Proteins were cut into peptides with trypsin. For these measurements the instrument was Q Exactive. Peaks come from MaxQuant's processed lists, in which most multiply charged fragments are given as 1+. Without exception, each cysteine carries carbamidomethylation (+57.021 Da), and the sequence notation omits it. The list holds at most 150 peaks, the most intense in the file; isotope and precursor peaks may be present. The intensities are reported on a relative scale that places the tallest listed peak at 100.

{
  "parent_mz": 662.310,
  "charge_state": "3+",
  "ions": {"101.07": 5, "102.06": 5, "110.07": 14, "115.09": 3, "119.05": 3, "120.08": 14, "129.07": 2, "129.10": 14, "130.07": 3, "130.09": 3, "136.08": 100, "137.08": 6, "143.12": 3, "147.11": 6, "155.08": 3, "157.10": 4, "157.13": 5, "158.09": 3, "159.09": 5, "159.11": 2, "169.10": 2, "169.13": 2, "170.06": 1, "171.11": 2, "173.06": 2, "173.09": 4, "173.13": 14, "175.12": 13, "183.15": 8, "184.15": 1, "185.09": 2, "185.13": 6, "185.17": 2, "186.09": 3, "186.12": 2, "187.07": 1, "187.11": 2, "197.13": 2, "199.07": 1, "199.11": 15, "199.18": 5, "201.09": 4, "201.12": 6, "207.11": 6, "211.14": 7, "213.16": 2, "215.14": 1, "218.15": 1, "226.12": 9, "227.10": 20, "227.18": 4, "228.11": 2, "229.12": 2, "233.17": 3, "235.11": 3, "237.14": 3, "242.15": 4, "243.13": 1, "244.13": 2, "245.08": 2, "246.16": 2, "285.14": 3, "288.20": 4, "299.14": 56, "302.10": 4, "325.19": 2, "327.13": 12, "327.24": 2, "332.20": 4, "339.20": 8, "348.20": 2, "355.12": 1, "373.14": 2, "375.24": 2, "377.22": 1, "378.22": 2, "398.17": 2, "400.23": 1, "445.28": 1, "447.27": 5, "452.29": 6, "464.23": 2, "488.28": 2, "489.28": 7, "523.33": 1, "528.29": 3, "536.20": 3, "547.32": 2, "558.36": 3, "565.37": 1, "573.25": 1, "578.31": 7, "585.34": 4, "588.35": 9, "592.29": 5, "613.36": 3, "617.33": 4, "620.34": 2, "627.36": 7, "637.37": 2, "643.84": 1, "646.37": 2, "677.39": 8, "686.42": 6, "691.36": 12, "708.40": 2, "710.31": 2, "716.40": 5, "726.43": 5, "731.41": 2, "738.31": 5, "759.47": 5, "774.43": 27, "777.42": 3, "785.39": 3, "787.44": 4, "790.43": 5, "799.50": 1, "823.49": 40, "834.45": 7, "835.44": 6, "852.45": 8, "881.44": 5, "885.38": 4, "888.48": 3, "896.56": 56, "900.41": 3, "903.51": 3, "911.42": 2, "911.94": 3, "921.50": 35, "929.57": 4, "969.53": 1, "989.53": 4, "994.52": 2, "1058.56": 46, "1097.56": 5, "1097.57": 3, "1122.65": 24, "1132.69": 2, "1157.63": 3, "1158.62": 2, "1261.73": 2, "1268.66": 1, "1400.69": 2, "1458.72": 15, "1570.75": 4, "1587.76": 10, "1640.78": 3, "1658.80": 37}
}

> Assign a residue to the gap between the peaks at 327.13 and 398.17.
The residue mass of alanine (A) is 71.04, which matches the gap of 71.04.

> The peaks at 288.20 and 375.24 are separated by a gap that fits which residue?
The spacing of 87.04 matches serine (S), whose residue mass is 87.03.

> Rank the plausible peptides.
* YYAEGDEVHFWVNSLR: 99%

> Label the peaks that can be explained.
y(1)+	175.12
y(2)+	288.20
y(3)+	375.24
y(4)+	489.28
y(5)+	588.35
y(6)+	774.43
y(7)+	921.50
y(8)+	1058.56
y(9)+	1157.63
y(10)++	643.84
y(12)+	1458.72
y(13)+	1587.76
y(14)+	1658.80
b(2)+	327.13
b(3)+	398.17
y(1)-NH3+	158.09
y(10)-H2O+	1268.66
y(14)-H2O+	1640.78
a(2)+	299.14
internal GD	173.06
internal AE-CO	173.09
internal SL-CO	173.13
internal EG	187.07
internal AE	201.09
internal SL	201.12
internal YA-CO	207.11
internal EV	229.12
internal YA	235.11
internal VH	237.14
internal DE	245.08
internal HF	285.14
internal EGD	302.10
internal AEGD	373.14
immonium E	102.06
immonium H	110.07
immonium F	120.08
immonium Y	136.08
immonium W	159.09
immonium Y isotope	137.08

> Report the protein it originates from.
Transmembrane 9 superfamily member (Tb03.26J7.350, Q580M3), residues 34 to 49.